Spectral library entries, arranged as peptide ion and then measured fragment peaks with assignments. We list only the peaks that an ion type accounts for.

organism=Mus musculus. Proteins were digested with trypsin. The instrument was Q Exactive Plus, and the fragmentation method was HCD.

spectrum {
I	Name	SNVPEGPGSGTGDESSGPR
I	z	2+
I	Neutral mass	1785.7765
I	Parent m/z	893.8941
Mass | int | Ion
:-: | :-: | :-:
174.0872 | 1 | a2
175.1185 | 8 | y1
185.0549 | 4 | b2-NH3
197.1280 | 1 | int(VP)
199.0706 | 4 | int(ES-H2O)
199.1072 | 7 | int(PE-CO)
202.0816 | 60 | b2
212.1021 | 1 | int(GPG)
217.0818 | 2 | int(ES)
227.1019 | 11 | int(PE)
273.1549 | 2 | a3
284.1236 | 15 | b3-NH3
299.1334 | 4 | int(GPGS)
301.1491 | 9 | b3
329.1920 | 4 | y3
416.2245 | 2 | y4
438.1986 | 2 | int(PEGPG)
503.2585 | 6 | y5
525.2288 | 2 | y11²⁺
593.2614 | 5 | y13-H2O²⁺
602.2640 | 17 | y13²⁺
621.7716 | 9 | y14-H2O²⁺
630.7742 | 34 | y14²⁺
632.2970 | 13 | y6
695.3024 | 4 | y15²⁺
734.8188 | 16 | y16-H2O²⁺
743.8218 | 100 | y16²⁺
793.3555 | 12 | y17²⁺
804.3453 | 10 | y8
884.8929 | 1 | prec-H2O²⁺
905.3926 | 7 | y9
962.4133 | 18 | y10
1049.4482 | 9 | y11
1106.4711 | 6 | y12
1203.5209 | 32 | y13
1260.5378 | 31 | y14
1371.5660 | 2 | b15
1389.5883 | 11 | y15
1486.6356 | 48 | y16
}
Assignment confidence: near certain, 99%

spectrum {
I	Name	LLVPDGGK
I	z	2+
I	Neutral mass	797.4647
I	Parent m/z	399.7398
Mass | int | Ion
:-: | :-: | :-:
70.0656 | 21 | immonium P
72.0812 | 33 | immonium V
84.0810 | 7 | immonium K-NH3
86.0967 | 100 | immonium L/I
129.1018 | 14 | y1-H2O
130.0860 | 4 | y1-NH3
147.1126 | 6 | y1
169.1331 | 3 | int(VP-CO)
185.0919 | 1 | int(PD-CO)
185.1643 | 4 | int(LV-CO)
197.1279 | 2 | int(VP)
199.1799 | 65 | a2
204.1339 | 1 | y2
213.0863 | 4 | int(PD)
213.1583 | 1 | int(LV)
227.1745 | 49 | b2
228.1134 | 1 | y5-H2O²⁺
237.1205 | 5 | y5²⁺
261.1548 | 31 | y3
270.1079 | 3 | int(PDG)
286.6542 | 1 | y6²⁺
327.1283 | 5 | int(PDGG)
376.1813 | 8 | y4
455.2222 | 8 | y5-H2O
473.2335 | 62 | y5
554.2903 | 4 | y6-H2O
572.3009 | 28 | y6
685.3868 | 3 | y7
}
Assignment confidence: near certain, 99%

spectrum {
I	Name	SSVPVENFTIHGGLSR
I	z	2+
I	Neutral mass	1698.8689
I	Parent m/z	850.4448
Mass | int | Ion
:-: | :-: | :-:
120.0807 | 13 | immonium F
175.0698 | 11 | b2
175.1184 | 34 | y1
228.1323 | 8 | int(GGL)
256.1282 | 22 | b3-H2O
262.1510 | 5 | y2
326.1689 | 20 | int(PVE)
440.2101 | 11 | int(PVEN)
489.2765 | 36 | y5
551.2900 | 7 | y10²⁺
587.2764 | 13 | int(PVENF)
606.8043 | 9 | y11-H2O²⁺
615.8132 | 14 | y11²⁺
626.3348 | 59 | y6
665.3418 | 9 | y12²⁺
713.8743 | 100 | y13²⁺
739.4197 | 23 | y7
840.4682 | 44 | y8
987.5339 | 25 | y9
1101.5781 | 49 | y10
1213.5941 | 6 | y11-NH3
1230.6199 | 48 | y11
1329.6969 | 19 | y12
1426.7416 | 83 | y13
}
Assignment confidence: near certain, 99%

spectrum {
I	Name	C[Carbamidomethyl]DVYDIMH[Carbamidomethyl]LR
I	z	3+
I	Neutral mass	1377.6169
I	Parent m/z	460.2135
Mass | int | Ion
:-: | :-: | :-:
104.0530 | 14 | immonium M
110.0714 | 24 | immonium H
112.0869 | 9 | immonium R-NH3
133.0429 | 50 | a1
136.0755 | 95 | immonium Y
158.0926 | 11 | y1-NH3
175.1188 | 100 | y1
241.6447 | 17 | y3²⁺
248.0688 | 9 | a2
276.0643 | 54 | b2
288.2024 | 32 | y2
307.1648 | 25 | y4²⁺
363.7063 | 29 | y5²⁺
375.1329 | 20 | b3
378.1655 | 11 | int(DVY)
421.2206 | 27 | y6²⁺
482.2823 | 60 | y3
502.7519 | 46 | y7²⁺
552.2887 | 8 | y8²⁺
613.3223 | 82 | y4
726.4060 | 42 | y5
841.4327 | 58 | y6
1004.4950 | 29 | y7
}
Assignment confidence: very likely, 90%